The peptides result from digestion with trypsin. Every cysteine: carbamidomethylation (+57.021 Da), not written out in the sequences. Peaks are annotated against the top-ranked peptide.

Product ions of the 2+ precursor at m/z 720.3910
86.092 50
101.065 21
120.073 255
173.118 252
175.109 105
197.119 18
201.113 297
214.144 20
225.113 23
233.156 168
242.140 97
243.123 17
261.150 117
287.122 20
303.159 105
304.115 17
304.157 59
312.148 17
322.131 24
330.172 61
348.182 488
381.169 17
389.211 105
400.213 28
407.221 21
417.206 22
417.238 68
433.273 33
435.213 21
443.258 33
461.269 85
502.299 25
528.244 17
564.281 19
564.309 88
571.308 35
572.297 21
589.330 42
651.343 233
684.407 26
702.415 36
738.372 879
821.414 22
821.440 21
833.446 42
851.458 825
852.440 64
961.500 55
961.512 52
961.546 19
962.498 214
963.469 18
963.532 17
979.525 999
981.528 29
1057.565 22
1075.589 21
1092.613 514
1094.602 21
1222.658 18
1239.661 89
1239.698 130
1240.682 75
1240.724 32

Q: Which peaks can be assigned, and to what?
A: y2 +ER 304.16, y3 +L 417.24, y4 +F 564.31, y5 +S 651.34, y6 +S 738.37, y7 +L 851.46, y8 +Q 979.53, y9 +L 1092.61, y10 +F 1239.66, b3 +SLF 348.18, b4 +L 461.27, b5 +Q 589.33, b6 +L 702.42, y3-NH3 400.21, y7-H2O 833.45, y8-H2O 961.51, y8-NH3 962.50, y9-NH3 1075.59, y10-NH3 1222.66, b3-H2O 330.17, b4-H2O 443.26, b5-NH3 572.30, b6-H2O 684.41, int LFLQ 502.30

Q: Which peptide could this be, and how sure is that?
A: SLFLQLSSFLER
Posterior probability: 99%

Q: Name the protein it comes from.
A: Neuraminyllactose-binding hemagglutinin (C2R72_06770, A0A2T6V9P9, Helicobacter pylori), residues 85 to 96 (not unique: other genes encoding it, 26).

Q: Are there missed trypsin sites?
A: Count: 0.

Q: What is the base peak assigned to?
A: m/z 979.525, ion y8, the last 8 residues (QLSSFLER), charge 1+.

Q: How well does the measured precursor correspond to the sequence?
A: -10.1 ppm, based on a calculated m/z of 720.3983.